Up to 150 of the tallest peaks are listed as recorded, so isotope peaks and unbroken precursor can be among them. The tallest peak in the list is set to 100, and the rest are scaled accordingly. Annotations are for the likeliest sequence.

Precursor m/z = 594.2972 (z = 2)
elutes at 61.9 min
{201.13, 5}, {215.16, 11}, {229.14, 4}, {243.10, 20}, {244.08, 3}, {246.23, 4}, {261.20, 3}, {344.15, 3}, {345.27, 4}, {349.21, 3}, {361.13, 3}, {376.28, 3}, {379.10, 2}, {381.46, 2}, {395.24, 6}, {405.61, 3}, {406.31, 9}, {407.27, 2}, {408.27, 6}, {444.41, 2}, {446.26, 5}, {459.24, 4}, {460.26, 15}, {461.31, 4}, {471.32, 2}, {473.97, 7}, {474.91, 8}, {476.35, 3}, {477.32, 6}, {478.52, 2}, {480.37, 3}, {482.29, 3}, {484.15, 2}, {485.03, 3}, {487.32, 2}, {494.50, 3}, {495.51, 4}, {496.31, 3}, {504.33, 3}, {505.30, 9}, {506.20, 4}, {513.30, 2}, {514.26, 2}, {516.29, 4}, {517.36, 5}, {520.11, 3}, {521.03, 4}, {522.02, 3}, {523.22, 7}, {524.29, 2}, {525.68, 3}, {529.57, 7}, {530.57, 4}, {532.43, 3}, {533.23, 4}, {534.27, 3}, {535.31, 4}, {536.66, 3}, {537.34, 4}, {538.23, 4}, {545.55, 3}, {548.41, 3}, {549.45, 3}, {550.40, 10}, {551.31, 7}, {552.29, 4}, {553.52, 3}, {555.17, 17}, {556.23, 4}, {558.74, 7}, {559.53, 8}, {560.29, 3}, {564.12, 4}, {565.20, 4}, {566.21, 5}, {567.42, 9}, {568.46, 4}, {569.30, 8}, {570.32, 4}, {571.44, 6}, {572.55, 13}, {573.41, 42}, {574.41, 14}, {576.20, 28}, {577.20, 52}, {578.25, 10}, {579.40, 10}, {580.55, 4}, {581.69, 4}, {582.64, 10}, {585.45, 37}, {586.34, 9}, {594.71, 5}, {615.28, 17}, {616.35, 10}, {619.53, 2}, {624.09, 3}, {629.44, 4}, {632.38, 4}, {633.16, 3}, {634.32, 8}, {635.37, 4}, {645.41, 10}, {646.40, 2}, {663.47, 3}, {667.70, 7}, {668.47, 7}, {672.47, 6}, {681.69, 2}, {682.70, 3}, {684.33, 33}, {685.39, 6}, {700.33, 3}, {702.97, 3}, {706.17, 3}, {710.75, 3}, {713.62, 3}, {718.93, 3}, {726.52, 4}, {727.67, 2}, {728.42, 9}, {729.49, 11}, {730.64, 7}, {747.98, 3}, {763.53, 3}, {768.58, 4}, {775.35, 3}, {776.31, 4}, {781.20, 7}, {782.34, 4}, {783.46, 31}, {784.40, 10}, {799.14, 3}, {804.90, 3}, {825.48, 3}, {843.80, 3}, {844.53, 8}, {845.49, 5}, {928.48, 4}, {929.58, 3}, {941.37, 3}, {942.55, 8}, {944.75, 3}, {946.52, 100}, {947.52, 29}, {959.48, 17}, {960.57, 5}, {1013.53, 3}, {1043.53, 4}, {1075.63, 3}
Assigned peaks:
mz,ion
246.23,y2 +AR
345.27,y3 +V
460.26,y4 +D
573.41,y5 +L
672.47,y6 +V
729.49,y7 +G
844.53,y8 +D
959.48,y9 +D
344.15,b3 +DLD
459.24,b4 +D
516.29,b5 +G
615.28,b6 +V
728.42,b7 +L
1013.53,b10 +DVA
201.13,a2
585.45,precursor-H2O++
461.31,y4 isotope
574.41,y5 isotope
845.49,y8 isotope
960.57,y9 isotope
Ranked matches: {"DLDDGVLDVAR": "99%"}
Chemical formula: C49H82N14O20 | Calculated monoisotopic mass: 1186.5830 Da | Precursor mass error: -2.6 ppm | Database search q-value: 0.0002 | Observed mass: 1186.580 Da

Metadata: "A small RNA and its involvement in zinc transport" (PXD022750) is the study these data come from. The specimen is from Haloferax volcanii. Cells lysed by sonication; cytosolic and membrane fractions separated by ultracentrifugation; 20 µg protein by 1D SDS-PAGE, 10 gel slices, in-gel trypsin digestion; C18 nano-LC (EASY-nLC II), 86 min gradient, LTQ Orbitrap Velos Pro, label-free. The sample: strain: H66; genotype: wild type; material: cells; extract: cytosolic fraction; medium: Hv-Ca medium with uracil; time: exponential phase (OD650 0.6-0.74). Digest: trypsin. Data were collected with CID fragmentation on LTQ Orbitrap Velos. Expect fragment mass errors of up to 0.5 m/z.